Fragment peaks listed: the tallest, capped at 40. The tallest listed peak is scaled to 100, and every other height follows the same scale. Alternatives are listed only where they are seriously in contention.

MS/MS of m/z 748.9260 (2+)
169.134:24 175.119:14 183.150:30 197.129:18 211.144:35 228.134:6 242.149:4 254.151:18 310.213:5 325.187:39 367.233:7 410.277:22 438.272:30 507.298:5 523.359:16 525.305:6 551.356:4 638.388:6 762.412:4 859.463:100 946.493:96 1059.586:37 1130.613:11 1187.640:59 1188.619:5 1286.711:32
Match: LPVGALSPAAATTTAR (secure, 99%)
Elemental formula: C65H113N19O21
Calculated mass: 1495.8358 Da
Matched intensity: 99%
Cleavages seen: 8 of 15
Neutral mass: 1495.837 Da
Order not fixed by the main ion series: L1-P2, A9-A15
Assignments:
ion	m/z
y9	859.463
y10	946.493
y13	1187.640
int. PVGA	325.187
y11	1059.586
b2	211.144
y14	1286.711
b5	438.272
a2	183.150
int. PV-CO	169.134
a5	410.277
int. PVG	254.151
int. PV	197.129
a6	523.359
y1	175.119
y12	1130.613
b4	367.233
int. PVGALS	525.305
int. VGA	228.134
b7	638.388
b3	310.213
b6	551.356
int. GAL	242.149
y8	762.412

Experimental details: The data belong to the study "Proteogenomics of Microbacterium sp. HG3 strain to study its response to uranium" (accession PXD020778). This one is from Microbacterium sp. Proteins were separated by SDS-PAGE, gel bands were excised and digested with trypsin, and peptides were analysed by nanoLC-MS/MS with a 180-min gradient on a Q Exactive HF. Cleaved with trypsin. Acquired on Q Exactive HF.